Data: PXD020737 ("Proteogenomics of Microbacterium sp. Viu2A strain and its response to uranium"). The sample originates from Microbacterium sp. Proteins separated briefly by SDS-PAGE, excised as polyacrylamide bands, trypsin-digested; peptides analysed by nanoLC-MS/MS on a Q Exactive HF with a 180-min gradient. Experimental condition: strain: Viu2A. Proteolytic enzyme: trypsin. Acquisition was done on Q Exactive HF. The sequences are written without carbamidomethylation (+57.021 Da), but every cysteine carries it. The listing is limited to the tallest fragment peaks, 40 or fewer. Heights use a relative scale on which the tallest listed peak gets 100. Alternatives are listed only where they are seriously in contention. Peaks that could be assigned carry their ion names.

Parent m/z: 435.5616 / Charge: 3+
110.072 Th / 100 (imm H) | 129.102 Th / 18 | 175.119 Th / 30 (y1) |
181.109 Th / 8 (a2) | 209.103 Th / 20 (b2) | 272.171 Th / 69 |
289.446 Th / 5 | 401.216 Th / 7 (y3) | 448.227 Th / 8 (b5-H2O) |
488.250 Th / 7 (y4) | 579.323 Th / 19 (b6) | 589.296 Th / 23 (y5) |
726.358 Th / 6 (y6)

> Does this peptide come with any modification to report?
Modifications to report: none.

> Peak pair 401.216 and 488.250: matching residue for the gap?
The match is serine (S): gap 87.034, residue mass 87.032.

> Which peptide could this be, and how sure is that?
1. HAGSILHTSPER: 99%

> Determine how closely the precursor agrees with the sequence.
Since the calculated m/z is 435.5617, the error works out to -0.2 ppm.

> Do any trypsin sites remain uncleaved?
No missed sites.

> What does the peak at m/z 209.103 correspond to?
mz=209.103; ion=b2; description=the first 2 residues (HA), charge 1+